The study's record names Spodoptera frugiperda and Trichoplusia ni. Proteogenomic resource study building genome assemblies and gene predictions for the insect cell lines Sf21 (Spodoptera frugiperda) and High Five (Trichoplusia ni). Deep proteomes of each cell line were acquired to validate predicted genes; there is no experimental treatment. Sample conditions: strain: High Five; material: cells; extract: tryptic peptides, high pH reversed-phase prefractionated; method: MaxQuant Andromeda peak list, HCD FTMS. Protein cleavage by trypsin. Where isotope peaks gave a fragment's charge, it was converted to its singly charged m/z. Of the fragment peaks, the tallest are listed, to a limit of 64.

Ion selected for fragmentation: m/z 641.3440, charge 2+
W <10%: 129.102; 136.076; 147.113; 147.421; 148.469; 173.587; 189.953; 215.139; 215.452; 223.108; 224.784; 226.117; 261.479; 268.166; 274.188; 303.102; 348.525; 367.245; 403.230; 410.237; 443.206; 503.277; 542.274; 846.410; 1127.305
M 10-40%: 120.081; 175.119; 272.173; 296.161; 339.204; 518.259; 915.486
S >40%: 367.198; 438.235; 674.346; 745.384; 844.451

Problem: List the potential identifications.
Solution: (-17.03)-QALAAVAGVDEVR
Chance of being right: 0.99

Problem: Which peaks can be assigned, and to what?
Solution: 745.384 y7; 367.198 b4; 844.451 y8; 674.346 y6; 438.235 b5; 296.161 b3; 915.486 y9; 339.204 a4; 175.119 y1; 518.259 y4; 410.237 a5; 403.230 y3; 274.188 y2; 268.166 a3